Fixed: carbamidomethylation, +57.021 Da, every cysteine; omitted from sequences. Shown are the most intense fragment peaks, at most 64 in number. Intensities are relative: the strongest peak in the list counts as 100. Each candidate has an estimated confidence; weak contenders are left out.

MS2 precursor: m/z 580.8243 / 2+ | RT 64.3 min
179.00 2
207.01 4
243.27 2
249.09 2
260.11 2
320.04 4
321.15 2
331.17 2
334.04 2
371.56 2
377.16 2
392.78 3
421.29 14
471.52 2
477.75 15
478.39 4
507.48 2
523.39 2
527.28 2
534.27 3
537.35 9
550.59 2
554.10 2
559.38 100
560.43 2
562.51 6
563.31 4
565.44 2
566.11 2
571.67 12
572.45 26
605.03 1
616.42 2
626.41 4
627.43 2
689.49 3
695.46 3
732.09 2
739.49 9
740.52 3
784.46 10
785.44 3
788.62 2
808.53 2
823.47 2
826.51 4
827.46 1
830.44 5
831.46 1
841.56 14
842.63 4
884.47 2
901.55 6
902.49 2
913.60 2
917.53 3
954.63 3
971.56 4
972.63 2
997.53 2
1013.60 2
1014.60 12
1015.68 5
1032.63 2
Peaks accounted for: y3+ at 331.17, y7+ at 784.46, y7++ at 392.78, y8+ at 841.56, y8++ at 421.29, y9+ at 954.63, y9++ at 477.75, b1+ at 207.01, b2+ at 320.04, b7+ at 830.44, b8+ at 901.55, b9+ at 1014.60, b5-H2O+ at 527.28, precursor-H2O++ at 571.67, y7+ M+1 at 785.44, b7+ M+1 at 831.46, y8+ M+1 at 842.63, b8+ M+1 at 902.49, b9+ M+1 at 1015.68
Peptide: (carb)-YLGPAREAIK
How sure: 0.90
Mods: carbamylation on the N-terminus
Precursor error: -0.8 ppm
Explained intensity: 33%
Bond coverage: 6 of 9
Protein match: Probable fructose-bisphosphate aldolase (fbaA, P13243)
Order not fixed by the main ion series: P4-E7

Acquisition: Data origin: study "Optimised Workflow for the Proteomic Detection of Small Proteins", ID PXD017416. Sample from Bacillus subtilis subsp. subtilis str. 168. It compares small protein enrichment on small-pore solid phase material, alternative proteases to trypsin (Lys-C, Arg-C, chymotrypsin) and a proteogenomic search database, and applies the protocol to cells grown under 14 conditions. Peptides were produced with trypsin as the protease. Fragmentation method: CID. Fragment tolerance: 0.5 m/z.